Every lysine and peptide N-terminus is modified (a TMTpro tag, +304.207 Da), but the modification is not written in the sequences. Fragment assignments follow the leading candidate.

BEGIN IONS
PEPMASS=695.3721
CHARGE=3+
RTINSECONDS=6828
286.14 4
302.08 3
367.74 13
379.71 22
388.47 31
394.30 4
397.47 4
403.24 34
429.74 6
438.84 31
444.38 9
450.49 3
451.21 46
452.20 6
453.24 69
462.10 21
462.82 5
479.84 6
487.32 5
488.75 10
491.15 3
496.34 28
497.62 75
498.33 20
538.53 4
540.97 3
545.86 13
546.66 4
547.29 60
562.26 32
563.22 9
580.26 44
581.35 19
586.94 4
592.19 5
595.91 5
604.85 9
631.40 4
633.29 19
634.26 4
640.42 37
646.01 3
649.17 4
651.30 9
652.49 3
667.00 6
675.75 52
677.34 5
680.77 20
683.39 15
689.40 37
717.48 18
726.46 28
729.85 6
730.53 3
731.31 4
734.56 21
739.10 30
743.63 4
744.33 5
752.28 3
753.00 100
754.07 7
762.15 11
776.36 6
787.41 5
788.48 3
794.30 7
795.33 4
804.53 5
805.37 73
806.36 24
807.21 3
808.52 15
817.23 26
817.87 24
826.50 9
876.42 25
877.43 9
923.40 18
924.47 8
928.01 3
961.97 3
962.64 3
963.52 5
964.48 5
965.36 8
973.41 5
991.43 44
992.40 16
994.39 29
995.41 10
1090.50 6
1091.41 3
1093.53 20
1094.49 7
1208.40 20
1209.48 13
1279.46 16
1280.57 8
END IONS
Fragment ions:
451.21	y1 +K
580.26	y2 +E
651.30	y3 +A
367.74	y4 2+ +T[Dehydrated]
805.37	y5 +A
403.24	y5 2+
876.42	y6 +A
438.84	y6 2+
991.43	y7 +D
496.34	y7 2+
1090.50	y8 +V
545.86	y8 2+
491.15	b2 +GE
592.19	b3 +T
794.30	b5 +TT
923.40	b6 +E
462.10	b6 2+
994.39	b7 +A
497.62	b7 2+
1093.53	b8 +V
547.29	b8 2+
1208.40	b9 +D
604.85	b9 2+
1279.46	b10 +A
640.42	b10 2+
675.75	b11 2+ +A
717.48	b12 2+ +T[Dehydrated]
753.00	b13 2+ +A
817.23	b14 2+ +E
562.26	y2-H2O
633.29	y3-H2O
787.41	y5-H2O
973.41	y7-H2O
776.36	b5-H2O
488.75	b7-H2O 2+
808.52	b14-H2O 2+
689.40	parent-H2O 3+
452.20	y1 13C
652.49	y3 13C
788.48	y5-H2O 13C
795.33	b5 13C
806.36	y5 13C
877.43	y6 13C
924.47	b6 13C
992.40	y7 13C
995.41	b7 13C
1091.41	y8 13C
1094.49	b8 13C
1209.48	b9 13C
1280.57	b10 13C
Peptide matches:
#1 GETTTEAVDAAT[Dehydrated]AEK - fairly confident, 85%
PTMs: dehydration on T12
Calculated monoisotopic mass: 2083.0930 Da
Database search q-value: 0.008
From protein: Immunoglobulin G-binding protein G (spg, P06654)
Organism: Streptococcus sp.
Measured neutral mass: 2083.094 Da

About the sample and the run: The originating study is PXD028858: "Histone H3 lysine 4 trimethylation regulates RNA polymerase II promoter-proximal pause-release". Organism(s): Mus musculus. Experimental condition: strain: E14 embryonic stem cells, DPY30-mAID; material: cells; extract: immunoprecipitate; mixed conditions: vehicle (DMSO) 0 h and auxin 8 h; anti-RNA polymerase II and IgG control pull-downs. The peptides come from proteins digested with trypsin. The spectra come from Orbitrap Fusion Lumos, and fragmentation was by CID. Fragment masses are of low resolution, good to about 0.5 m/z.